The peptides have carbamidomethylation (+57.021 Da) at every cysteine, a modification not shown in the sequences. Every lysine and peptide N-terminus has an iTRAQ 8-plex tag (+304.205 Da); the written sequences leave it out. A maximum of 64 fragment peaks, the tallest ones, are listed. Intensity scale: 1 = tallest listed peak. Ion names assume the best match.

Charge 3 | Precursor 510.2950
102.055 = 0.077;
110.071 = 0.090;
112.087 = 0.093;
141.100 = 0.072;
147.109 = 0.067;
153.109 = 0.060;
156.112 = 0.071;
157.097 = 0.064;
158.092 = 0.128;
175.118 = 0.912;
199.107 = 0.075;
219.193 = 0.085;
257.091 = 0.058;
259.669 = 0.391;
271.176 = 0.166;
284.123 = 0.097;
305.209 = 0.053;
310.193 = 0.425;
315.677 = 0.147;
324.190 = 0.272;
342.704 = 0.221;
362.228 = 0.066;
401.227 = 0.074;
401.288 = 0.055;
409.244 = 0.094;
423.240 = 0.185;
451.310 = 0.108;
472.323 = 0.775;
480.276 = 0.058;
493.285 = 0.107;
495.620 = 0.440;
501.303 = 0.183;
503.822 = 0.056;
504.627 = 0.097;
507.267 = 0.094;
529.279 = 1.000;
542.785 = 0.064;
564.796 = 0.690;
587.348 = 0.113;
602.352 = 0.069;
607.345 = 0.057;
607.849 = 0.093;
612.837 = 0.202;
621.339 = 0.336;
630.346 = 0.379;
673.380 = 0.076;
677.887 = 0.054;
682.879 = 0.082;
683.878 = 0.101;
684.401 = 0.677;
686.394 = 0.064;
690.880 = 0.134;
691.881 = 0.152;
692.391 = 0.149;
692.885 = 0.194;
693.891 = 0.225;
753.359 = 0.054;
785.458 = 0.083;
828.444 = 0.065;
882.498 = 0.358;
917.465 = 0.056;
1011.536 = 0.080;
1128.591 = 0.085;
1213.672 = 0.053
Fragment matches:
175.118	y1 +R
401.288	y3 +LL
472.323	y4 +A
587.348	y5 +D
684.401	y6 +P
342.704	y6^2
785.458	y7 +T
882.498	y8 +P
1011.536	y9 +E
362.228	b1 +G
259.669	b2^2 +R
324.190	b3^2 +E
423.240	b5^2 +PT
529.279	b7^2 +PD
1128.591	b8 +A
564.796	b8^2
621.339	b9^2 +L
677.887	b10^2 +L
158.092	y1-17
271.176	y2-17
501.303	b2-17
630.346	b3-17
315.677	b3-17^2
828.444	b5-17
199.107	PT internal
284.123	PDA internal
102.055	immonium E
112.087	immonium R-17
305.209	whole tag
Possible sequences:
1. GREPTPDALLR	secure
Monoisotopic mass: 1527.8676 Da; Mass error: -2.9 ppm; Explained intensity: 66%; Protein match: oligopeptidase A (PHATRDRAFT_8670, B7FPG9); Observed mass: 1527.863 Da

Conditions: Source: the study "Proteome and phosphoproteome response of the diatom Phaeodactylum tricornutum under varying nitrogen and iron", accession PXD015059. Source organism: Phaeodactylum tricornutum. Conditions of this sample: material: cells. Proteins were digested with trypsin. These spectra were measured on LTQ Orbitrap Velos.